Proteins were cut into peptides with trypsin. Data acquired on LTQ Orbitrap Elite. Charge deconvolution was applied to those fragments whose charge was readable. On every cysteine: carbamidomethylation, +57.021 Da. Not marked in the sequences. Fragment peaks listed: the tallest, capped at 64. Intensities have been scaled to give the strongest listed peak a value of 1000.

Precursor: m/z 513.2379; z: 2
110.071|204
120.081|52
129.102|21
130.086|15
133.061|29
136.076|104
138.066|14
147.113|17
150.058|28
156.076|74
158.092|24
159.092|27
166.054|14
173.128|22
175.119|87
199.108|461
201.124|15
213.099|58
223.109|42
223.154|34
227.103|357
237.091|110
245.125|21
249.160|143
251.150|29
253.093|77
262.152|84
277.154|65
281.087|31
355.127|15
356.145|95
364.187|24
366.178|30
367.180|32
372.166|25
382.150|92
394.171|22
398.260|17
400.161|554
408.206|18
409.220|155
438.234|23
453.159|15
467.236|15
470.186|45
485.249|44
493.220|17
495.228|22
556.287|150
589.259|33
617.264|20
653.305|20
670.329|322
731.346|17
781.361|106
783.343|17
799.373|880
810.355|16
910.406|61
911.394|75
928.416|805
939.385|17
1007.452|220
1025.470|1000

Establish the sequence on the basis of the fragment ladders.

The neutral mass of the precursor (m/z 513.2379, 2+) is 1024.461 Da.

y ions: C-terminus first, starting mass water plus a proton (19.018):
y1 175.119: +156.101 = R
y2 262.152: +87.033 = S
y3 409.220: +147.068 = F
y4 556.287: +147.067 = F
y5 670.329: +114.042 = N
y6 799.373: +129.044 = E
y7 928.416: +129.043 = E
From the last y ion to the intact peptide (MH+): 97.05 = P

b ions in order from the N-terminus, measured from a proton (1.007):
b2 227.103: +226.096 = tentatively E + P, order unknown
b3 356.145: +129.042 = E
b4 470.186: +114.041 = N

Matched peptide: PEENFFSR. Calculated mass: 1024.461 Da.

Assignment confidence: 99%
Interpreted peaks: 175.119: y(1); 262.152: y(2); 409.220: y(3); 556.287: y(4); 670.329: y(5); 799.373: y(6); 928.416: y(7); 227.103: b(2); 356.145: b(3); 470.186: b(4); 158.092: y(1)-17; 245.125: y(2)-17; 653.305: y(5)-17; 781.361: y(6)-18; 910.406: y(7)-18; 911.394: y(7)-17; 453.159: b(4)-17; 199.108: a(2); 1025.470: p; 120.081: immonium F